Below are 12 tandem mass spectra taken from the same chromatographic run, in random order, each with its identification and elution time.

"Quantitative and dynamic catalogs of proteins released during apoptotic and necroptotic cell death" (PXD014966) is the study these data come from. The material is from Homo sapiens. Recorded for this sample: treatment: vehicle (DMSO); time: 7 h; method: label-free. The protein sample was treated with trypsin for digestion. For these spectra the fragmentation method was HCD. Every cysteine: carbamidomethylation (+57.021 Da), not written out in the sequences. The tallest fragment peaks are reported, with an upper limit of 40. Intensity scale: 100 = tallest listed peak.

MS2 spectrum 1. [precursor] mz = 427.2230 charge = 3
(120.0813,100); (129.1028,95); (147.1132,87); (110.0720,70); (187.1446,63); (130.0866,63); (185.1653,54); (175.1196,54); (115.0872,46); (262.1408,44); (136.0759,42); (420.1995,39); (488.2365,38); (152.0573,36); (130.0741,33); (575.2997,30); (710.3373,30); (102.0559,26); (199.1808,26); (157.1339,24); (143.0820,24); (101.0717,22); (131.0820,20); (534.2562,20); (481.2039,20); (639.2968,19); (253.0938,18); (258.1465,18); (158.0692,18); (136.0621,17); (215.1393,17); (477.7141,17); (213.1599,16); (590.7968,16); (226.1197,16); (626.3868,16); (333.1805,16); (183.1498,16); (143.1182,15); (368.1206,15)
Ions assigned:
147.1132	y1+
262.1408	y2+
488.2365	y4+
420.1995	y7++
477.7141	y8++
534.2562	y9++
590.7968	y10++
213.1599	b2+
129.1028	y1-H2O+
130.0866	y1-NH3+
185.1653	a2+
368.1206	internal-DHD
481.2039	internal-LDHD
102.0559	E immonium
110.0720	H immonium
Match: VLLDHDVPEDK
Confidence: 99%
Could also be: n/a
RT: 35.4 min

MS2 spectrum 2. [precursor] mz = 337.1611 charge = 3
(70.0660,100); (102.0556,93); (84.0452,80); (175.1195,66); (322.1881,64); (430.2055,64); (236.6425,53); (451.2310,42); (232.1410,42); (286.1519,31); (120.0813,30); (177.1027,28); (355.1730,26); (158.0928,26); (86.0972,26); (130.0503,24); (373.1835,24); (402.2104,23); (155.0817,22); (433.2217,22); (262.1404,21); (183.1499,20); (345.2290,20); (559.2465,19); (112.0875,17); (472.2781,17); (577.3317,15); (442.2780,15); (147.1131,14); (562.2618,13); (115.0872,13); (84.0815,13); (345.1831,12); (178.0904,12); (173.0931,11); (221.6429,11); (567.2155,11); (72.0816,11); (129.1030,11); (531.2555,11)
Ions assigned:
175.1195	y1+
322.1881	y2+
451.2310	y3+
286.1519	b2+
373.1835	b3+
430.2055	b4+
559.2465	b5+
158.0928	y1-NH3+
433.2217	y3-H2O+
562.2618	y4-H2O+
355.1730	b3-H2O+
178.0904	b3-H2O++
402.2104	a4+
531.2555	a5+
84.0452	E-H2O immonium
102.0556	E immonium
112.0875	R-NH3 immonium
120.0813	F immonium
Match: RESGEEFR
Confidence: 99%
Could also be: n/a
RT: 11.7 min

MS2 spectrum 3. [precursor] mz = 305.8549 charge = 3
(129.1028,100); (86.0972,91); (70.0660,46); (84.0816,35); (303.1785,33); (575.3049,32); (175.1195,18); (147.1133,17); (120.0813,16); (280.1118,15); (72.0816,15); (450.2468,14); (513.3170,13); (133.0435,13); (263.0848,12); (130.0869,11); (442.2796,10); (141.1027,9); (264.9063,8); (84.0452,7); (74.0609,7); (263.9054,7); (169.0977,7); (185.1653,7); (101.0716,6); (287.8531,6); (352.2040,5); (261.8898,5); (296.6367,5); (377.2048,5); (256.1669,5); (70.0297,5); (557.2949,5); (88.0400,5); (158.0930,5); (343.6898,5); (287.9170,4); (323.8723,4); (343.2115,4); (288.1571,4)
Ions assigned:
147.1133	y1+
74.0609	y1++
377.2048	y3+
575.3049	y5+
288.1571	y5++
352.2040	y6++
129.1028	y1-H2O+
130.0869	y1-NH3+
557.2949	y5-H2O+
343.6898	y6-NH3++
185.1653	a2+
70.0660	P immonium
72.0816	V immonium
84.0452	E-H2O immonium
84.0816	K-NH3 immonium
86.0972	L/I immonium
Match: LVKPTTEK
Confidence: 99%
Could also be: n/a
RT: 12.6 min

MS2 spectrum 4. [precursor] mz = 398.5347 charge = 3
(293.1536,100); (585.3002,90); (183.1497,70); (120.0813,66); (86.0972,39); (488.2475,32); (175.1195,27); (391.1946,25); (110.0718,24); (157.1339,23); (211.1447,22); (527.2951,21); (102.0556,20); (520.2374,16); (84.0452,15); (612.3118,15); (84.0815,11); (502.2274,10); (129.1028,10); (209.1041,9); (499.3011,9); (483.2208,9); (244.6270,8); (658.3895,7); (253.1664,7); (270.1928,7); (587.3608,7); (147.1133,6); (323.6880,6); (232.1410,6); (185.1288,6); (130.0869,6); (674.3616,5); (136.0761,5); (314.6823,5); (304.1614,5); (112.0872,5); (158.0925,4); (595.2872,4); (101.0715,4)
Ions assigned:
175.1195	y1+
304.1614	y2+
391.1946	y3+
520.2374	y4+
270.1928	b2+
527.2951	b4+
674.3616	b5+
158.0925	y1-NH3+
502.2274	y4-H2O+
253.1664	b2-NH3+
499.3011	a4+
84.0452	E-H2O immonium
86.0972	L/I immonium
101.0715	Q immonium
102.0556	E immonium
112.0872	R-NH3 immonium
120.0813	F immonium
Match: LRQEFESER
Confidence: 99%
Could also be: n/a
RT: 18.4 min

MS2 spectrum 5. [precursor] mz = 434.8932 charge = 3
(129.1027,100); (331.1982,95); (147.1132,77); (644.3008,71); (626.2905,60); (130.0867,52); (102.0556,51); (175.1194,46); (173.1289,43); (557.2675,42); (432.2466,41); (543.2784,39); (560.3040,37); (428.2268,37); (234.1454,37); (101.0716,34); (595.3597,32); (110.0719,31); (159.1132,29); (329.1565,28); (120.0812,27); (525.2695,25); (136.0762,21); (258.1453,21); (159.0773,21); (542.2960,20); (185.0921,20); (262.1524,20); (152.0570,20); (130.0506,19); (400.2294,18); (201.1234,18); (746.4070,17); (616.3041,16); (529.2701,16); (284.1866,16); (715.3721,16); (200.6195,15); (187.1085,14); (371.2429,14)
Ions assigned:
147.1132	y1+
234.1454	y2+
331.1982	y3+
432.2466	y4+
560.3040	y5+
746.4070	y7+
329.1565	b3+
428.2268	b4+
557.2675	b5+
644.3008	b6+
129.1027	y1-H2O+
130.0867	y1-NH3+
542.2960	y5-H2O+
543.2784	y5-NH3+
626.2905	b6-H2O+
400.2294	a4+
529.2701	a5+
616.3041	a6+
159.1132	internal-SV-CO
185.0921	internal-PS
187.1085	internal-SV
101.0716	Q immonium
102.0556	E immonium
Match: GRDVESVQTPSK
Confidence: 99%
Could also be: n/a
RT: 16.6 min

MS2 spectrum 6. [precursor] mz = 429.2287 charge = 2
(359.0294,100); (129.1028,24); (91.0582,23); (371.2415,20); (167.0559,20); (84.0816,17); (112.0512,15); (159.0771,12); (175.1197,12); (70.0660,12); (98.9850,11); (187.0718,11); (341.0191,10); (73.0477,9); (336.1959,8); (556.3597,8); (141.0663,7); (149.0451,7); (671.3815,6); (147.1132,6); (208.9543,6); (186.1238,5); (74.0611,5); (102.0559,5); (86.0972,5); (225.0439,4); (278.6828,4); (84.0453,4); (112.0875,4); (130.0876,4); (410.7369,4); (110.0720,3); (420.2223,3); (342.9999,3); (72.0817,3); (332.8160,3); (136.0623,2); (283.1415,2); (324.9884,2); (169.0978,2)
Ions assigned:
175.1197	y1+
371.2415	y3+
556.3597	y5+
278.6828	y5++
671.3815	y6+
336.1959	y6++
187.0718	b2+
159.0771	a2+
420.2223	p-H2O++
70.0660	P immonium
72.0817	V immonium
84.0453	E-H2O immonium
84.0816	K-NH3 immonium
102.0559	E immonium
112.0875	R-NH3 immonium
Match: GEDGKPVR
Confidence: 98%
Could also be: n/a
RT: 7.1 min

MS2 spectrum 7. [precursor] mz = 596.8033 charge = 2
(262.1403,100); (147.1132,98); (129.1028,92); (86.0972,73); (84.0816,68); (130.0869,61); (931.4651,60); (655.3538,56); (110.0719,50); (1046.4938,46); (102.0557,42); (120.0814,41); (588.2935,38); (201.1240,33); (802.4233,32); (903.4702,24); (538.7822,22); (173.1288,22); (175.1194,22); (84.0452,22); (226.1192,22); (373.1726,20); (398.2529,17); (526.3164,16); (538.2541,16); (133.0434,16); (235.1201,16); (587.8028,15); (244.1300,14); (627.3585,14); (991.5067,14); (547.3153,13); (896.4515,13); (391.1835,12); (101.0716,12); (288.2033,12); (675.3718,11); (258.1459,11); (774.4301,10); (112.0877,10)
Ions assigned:
147.1132	y1+
262.1403	y2+
391.1835	y3+
538.2541	y4+
398.2529	b3+
526.3164	b4+
655.3538	b5+
802.4233	b6+
931.4651	b7+
1046.4938	b8+
129.1028	y1-H2O+
130.0869	y1-NH3+
244.1300	y2-H2O+
373.1726	y3-H2O+
627.3585	a5+
774.4301	a6+
903.4702	a7+
587.8028	p-H2O++
588.2935	p-NH3++
84.0452	E-H2O immonium
84.0816	K-NH3 immonium
86.0972	L/I immonium
101.0716	Q immonium
102.0557	E immonium
112.0877	R-NH3 immonium
120.0814	F immonium
Match: RLQQEFEDK
Confidence: 99%
Could also be: n/a
RT: 20.1 min

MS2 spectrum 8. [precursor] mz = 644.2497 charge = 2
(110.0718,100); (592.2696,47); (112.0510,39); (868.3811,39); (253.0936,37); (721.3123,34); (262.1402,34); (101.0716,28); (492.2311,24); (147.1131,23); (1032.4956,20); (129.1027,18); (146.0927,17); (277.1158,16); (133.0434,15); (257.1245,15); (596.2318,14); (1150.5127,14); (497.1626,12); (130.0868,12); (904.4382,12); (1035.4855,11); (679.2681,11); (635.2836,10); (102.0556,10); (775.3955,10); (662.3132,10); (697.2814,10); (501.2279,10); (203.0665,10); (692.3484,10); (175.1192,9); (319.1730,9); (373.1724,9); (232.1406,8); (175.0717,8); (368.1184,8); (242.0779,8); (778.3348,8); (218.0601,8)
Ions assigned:
175.1192	y1+
232.1406	y2+
319.1730	y3+
592.2696	y6+
721.3123	y7+
868.3811	y8+
203.0665	b2+
242.0779	b3-H2O+
175.0717	a2+
102.0556	E immonium
133.0434	C(cam) immonium
Match: DSGCFEGSESGR
Confidence: 99%
Could also be: n/a
RT: 16.6 min

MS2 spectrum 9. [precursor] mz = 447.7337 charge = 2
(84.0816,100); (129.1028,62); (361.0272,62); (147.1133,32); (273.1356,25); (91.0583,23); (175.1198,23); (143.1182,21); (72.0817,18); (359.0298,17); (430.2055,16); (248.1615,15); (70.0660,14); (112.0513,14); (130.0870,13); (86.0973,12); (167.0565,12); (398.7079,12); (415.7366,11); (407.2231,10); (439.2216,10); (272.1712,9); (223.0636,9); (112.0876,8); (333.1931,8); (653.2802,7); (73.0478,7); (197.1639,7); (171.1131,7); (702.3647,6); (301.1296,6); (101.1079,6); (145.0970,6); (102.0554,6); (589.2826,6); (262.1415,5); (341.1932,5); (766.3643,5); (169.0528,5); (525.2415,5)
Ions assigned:
147.1133	y1+
248.1615	y2+
653.2802	y5+
766.3643	y6+
129.1028	y1-H2O+
130.0870	y1-NH3+
589.2826	y5-CH4SO+
702.3647	y6-CH4SO+
101.1079	a1+
415.7366	p-CH4SO++
439.2216	p-NH3++
84.0816	K-NH3 immonium
86.0973	L/I immonium
102.0554	E immonium
Match: KIEM[Oxidation]ETK
Confidence: 99%
Could also be: n/a
RT: 7.4 min

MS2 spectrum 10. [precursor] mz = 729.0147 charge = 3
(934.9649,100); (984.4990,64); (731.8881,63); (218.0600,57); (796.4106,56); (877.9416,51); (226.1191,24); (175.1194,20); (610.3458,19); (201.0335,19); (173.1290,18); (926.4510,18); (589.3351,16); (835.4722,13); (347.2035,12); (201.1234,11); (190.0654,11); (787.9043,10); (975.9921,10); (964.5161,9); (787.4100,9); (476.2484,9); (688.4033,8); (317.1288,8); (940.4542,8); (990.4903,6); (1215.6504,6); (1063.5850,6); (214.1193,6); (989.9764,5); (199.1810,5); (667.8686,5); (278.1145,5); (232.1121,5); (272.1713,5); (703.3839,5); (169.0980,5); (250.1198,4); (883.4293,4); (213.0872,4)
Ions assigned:
175.1194	y1+
347.2035	y3+
476.2484	y4+
589.3351	y5+
688.4033	y6+
835.4722	y7+
964.5161	y8+
1063.5850	y9+
610.3458	y10++
703.3839	y12++
731.8881	y13++
796.4106	y14++
877.9416	y15++
934.9649	y16++
984.4990	y17++
218.0600	b2+
317.1288	b3+
787.4100	y14-H2O++
787.9043	y14-NH3++
926.4510	y16-NH3++
975.9921	y17-NH3++
190.0654	a2+
214.1193	internal-VN
250.1198	internal-NY-CO
278.1145	internal-NY
Match: GCVNYEGADRVEFVIETAR
Confidence: 99%
Could also be: n/a
RT: 70.3 min

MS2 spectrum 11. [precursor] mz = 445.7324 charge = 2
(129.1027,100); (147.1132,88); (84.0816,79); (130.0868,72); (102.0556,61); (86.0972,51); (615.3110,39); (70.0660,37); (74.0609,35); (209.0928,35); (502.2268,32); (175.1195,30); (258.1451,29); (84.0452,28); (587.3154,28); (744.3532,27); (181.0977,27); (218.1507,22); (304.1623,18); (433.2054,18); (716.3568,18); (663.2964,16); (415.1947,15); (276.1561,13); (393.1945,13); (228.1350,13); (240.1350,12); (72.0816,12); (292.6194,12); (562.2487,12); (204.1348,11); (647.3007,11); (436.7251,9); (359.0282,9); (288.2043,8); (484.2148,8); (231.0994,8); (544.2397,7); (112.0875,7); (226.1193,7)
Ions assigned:
147.1132	y1+
276.1561	y2+
415.1947	b3+
502.2268	b4+
615.3110	b5+
744.3532	b6+
129.1027	y1-H2O+
130.0868	y1-NH3+
258.1451	y2-H2O+
484.2148	b4-H2O+
587.3154	a5+
716.3568	a6+
436.7251	p-H2O++
84.0452	E-H2O immonium
84.0816	K-NH3 immonium
86.0972	L/I immonium
102.0556	E immonium
112.0875	R-NH3 immonium
Match: REESLEK
Confidence: 95%
Could also be: n/a
RT: 9.1 min

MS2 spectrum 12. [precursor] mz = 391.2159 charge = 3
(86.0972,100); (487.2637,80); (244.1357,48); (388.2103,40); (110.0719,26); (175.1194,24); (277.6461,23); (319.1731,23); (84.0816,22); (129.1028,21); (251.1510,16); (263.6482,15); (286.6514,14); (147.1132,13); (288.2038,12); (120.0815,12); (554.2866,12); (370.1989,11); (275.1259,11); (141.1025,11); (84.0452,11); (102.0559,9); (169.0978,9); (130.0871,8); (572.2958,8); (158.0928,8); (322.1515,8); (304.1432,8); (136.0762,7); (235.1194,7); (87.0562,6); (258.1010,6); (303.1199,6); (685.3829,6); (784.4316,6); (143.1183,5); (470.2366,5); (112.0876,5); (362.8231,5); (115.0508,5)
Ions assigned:
175.1194	y1+
319.1731	y3+
487.2637	y5+
244.1357	y5++
784.4316	y8+
251.1510	b2+
388.2103	b3+
572.2958	b5+
286.6514	b5++
685.3829	b6+
158.0928	y1-NH3+
470.2366	y5-NH3+
370.1989	b3-H2O+
554.2866	b5-H2O+
277.6461	b5-H2O++
141.1025	internal-PA-CO
169.0978	internal-PA
235.1194	internal-HP
275.1259	internal-HH
304.1432	internal-HPS-H2O
322.1515	internal-HPS
86.0972	L/I immonium
110.0719	H immonium
112.0876	R-NH3 immonium
Match: IHHPSLPASGR
Confidence: 99%
Could also be: n/a
RT: 21.2 min